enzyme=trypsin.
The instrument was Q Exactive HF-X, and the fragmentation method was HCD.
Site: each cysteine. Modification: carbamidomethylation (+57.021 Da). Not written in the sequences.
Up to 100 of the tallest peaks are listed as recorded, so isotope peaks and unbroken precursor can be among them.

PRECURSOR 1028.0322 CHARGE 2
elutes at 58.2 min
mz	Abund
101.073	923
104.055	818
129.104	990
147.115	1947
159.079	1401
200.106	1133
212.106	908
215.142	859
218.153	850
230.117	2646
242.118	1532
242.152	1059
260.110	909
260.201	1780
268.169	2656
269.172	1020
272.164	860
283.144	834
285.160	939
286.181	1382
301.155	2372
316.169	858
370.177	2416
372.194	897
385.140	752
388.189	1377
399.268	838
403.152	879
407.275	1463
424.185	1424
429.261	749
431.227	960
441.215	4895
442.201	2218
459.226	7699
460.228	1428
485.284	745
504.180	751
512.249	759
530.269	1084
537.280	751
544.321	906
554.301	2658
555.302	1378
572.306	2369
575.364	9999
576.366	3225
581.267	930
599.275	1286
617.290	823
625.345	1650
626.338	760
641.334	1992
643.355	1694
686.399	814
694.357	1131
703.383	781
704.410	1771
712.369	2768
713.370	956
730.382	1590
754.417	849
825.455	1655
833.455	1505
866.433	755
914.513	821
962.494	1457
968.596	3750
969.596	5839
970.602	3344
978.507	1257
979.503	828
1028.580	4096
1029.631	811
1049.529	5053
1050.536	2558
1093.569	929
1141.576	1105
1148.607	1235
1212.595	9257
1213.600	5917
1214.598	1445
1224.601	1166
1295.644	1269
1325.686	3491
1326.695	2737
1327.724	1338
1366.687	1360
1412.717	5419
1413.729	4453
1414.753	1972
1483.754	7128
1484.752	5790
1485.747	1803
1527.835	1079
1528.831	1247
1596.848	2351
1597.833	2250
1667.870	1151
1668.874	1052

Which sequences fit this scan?
* SATQAIASLYSEEEPAFLK	very strong

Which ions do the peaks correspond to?
y5 at 575.364 | y10 at 1212.595 | b5 at 459.226 | y13 at 1483.754 | y10 isotope at 1213.600 | y13 isotope at 1484.752 | y12 at 1412.717 | y9 at 1049.529 | b5-18 at 441.215 | y12 isotope at 1413.729 | y11 at 1325.686 | y5 isotope at 576.366 | b8-18 at 712.369 | y11 isotope at 1326.695 | b6-18 at 554.301 | internal TQ at 230.117 | y9 isotope at 1050.536 | b4-18 at 370.177 | internal ATQ at 301.155 | b6 at 572.306 | y14 at 1596.848 | b5-17 at 442.201 | y1 at 147.115 | y13 2nd isotope at 1485.747 | y2 at 260.201 | y6 at 704.410 | b7 at 643.355 | b9-18 at 825.455 | b7-18 at 625.345 | b8 at 730.382 | b3-18 at 242.118 | y7 at 833.455 | y3 at 407.275 | y8 at 962.494 | y10 2nd isotope at 1214.598 | b5 isotope at 460.228 | b2 at 159.079 | b6-18 isotope at 555.302 | b4 at 388.189 | y15 at 1667.870 | internal QA at 200.106 | y15 isotope at 1668.874 | y1-18 at 129.104 | b8-18 isotope at 713.370 | b11 at 1093.569 | immonium Q at 101.073 | internal TQ-18 at 212.106 | a6 at 544.321 | internal ATQA at 372.194 | internal IAS at 272.164 | internal PAF at 316.169 | internal ATQ-18 at 283.144 | y6-18 at 686.399
Likely interfering peptide: MQEDWAAMNLYEAVQEK/2 at m/z 1028.47, with b2 at 260.110 | b4 at 504.180 | y7 at 866.433 | y11 at 1295.644 | y12 at 1366.687